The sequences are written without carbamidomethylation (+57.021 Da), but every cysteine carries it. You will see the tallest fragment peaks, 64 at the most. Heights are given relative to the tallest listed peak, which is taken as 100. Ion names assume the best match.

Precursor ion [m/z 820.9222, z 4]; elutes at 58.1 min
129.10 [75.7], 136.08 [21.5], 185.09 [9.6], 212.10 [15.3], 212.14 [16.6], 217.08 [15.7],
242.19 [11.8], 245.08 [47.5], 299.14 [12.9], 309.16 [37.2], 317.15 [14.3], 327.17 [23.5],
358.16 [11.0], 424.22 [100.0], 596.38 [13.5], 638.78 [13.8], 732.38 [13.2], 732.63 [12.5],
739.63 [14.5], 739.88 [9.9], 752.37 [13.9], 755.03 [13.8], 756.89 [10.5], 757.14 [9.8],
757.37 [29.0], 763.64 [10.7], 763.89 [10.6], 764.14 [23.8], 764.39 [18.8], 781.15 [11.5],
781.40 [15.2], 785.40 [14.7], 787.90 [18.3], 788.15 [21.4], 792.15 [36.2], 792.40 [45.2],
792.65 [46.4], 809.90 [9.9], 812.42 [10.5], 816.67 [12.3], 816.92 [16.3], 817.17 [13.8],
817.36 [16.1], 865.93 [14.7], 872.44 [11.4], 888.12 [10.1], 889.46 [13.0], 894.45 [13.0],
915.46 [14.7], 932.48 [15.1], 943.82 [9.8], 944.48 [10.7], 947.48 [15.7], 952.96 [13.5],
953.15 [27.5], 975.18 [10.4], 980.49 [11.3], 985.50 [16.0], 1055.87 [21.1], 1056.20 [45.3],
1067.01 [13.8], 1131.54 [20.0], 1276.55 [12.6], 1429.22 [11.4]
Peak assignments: 327.17 y3 | 424.22 y4 | 932.48 y25 3+ | 975.18 y26 3+ | 245.08 b2 | 358.16 b3 | 817.36 b7 | 1276.55 b11 | 638.78 b11 2+ | 752.37 b13 2+ | 865.93 b15 2+ | 952.96 b17 2+ | 1067.01 b19 2+ | 1131.54 b20 2+ | 872.44 b23 3+ | 915.46 b24 3+ | 1429.22 b25 2+ | 953.15 b25 3+ | 985.50 b26 3+ | 1055.87 b28 3+ | 212.10 y2-H2O | 309.16 y3-H2O | 217.08 a2 | 816.67 p-NH3 4+ | 596.38 int PKKEI | 816.92 p-NH3 4+ isotope | 817.17 p-NH3 4+ 2nd isotope | 1056.20 b28 3+ isotope
Peptide candidates:
1) DEIKSEDTKDDVKNLSSVEEPKKEIPPNP [fairly high]
Modified residues: none; Calculated mass: 3279.6358 Da; Mass error: +7.3 ppm; Matched intensity: 48%; Residues the ladder does not order: D1-E2, S5-D7, T8-D11, V12-K13, N14-L15, V18-E19, P21-K23, P27-N28

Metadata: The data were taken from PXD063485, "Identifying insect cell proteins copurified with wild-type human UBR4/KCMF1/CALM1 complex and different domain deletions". Sample: Trichoplusia ni. Sample conditions: strain: High Five cells; material: purified recombinant human UBR4/KCMF1/CALM1 complex with copurified insect proteins; extract: HisTrap affinity and size-exclusion purification. The proteins were cleaved with Asp-N. Measured on Orbitrap Exploris 480 (HCD).